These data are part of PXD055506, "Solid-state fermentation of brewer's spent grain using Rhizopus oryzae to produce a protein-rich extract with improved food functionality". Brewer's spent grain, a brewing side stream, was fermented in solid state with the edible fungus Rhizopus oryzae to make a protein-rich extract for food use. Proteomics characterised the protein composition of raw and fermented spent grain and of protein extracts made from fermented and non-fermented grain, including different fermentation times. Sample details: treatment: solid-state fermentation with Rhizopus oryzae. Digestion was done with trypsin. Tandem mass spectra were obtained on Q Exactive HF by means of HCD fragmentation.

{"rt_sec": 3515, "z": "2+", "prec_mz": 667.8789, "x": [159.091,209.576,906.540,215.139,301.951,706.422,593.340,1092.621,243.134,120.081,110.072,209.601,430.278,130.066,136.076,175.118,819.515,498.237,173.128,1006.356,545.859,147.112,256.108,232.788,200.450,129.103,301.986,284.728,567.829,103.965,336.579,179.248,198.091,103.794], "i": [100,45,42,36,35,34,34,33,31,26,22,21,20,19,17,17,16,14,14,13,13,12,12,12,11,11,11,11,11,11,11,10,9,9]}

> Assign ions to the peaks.
175.118 (y(1)), 430.278 (y(4)), 593.340 (y(5)), 706.422 (y(6)), 819.515 (y(7)), 906.540 (y(8)), 1092.621 (y(9)), 243.134 (b(2)), 498.237 (b(4)-H2O), 215.139 (a(2)), 136.076 (imm Y), 159.091 (imm W)

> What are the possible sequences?
LEWSILYALAR [99%]